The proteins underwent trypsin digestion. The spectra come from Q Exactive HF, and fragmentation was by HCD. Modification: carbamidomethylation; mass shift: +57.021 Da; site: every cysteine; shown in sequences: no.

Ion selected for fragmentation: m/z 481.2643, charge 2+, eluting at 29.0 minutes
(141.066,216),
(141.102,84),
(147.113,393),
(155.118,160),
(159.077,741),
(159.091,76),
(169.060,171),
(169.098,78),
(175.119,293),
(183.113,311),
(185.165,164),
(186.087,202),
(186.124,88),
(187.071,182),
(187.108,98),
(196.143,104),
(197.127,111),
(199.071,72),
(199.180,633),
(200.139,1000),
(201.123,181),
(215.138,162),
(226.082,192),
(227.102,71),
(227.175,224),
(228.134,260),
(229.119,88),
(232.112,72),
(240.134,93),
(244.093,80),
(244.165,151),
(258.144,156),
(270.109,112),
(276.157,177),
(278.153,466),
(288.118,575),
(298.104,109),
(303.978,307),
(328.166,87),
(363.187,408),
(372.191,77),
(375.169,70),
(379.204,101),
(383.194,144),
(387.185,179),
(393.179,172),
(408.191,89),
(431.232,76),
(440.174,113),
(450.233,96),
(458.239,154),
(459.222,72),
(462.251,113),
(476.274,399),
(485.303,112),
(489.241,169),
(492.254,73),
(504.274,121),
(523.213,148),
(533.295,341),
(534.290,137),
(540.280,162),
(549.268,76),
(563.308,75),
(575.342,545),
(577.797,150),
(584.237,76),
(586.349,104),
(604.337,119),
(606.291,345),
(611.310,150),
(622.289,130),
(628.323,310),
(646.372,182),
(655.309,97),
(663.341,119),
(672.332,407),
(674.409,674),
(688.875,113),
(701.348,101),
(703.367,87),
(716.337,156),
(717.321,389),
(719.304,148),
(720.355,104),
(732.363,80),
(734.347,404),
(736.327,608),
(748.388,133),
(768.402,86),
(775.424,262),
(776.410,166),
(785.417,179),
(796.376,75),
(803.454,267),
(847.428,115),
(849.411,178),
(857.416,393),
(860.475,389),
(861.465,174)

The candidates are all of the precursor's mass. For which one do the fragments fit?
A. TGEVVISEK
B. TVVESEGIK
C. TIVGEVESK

A; TGEVVISEK. b and y ions that find a matching peak: 11 for A, 4 for B and 5 for C.

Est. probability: 0.99
Peak annotations: 147.113 = y1 | 276.157 = y2 | 363.187 = y3 | 476.274 = y4 | 575.342 = y5 | 674.409 = y6 | 803.454 = y7 | 860.475 = y8 | 159.077 = b2 | 288.118 = b3 | 387.185 = b4 | 258.144 = y2-H2O | 141.066 = b2-H2O | 270.109 = b3-H2O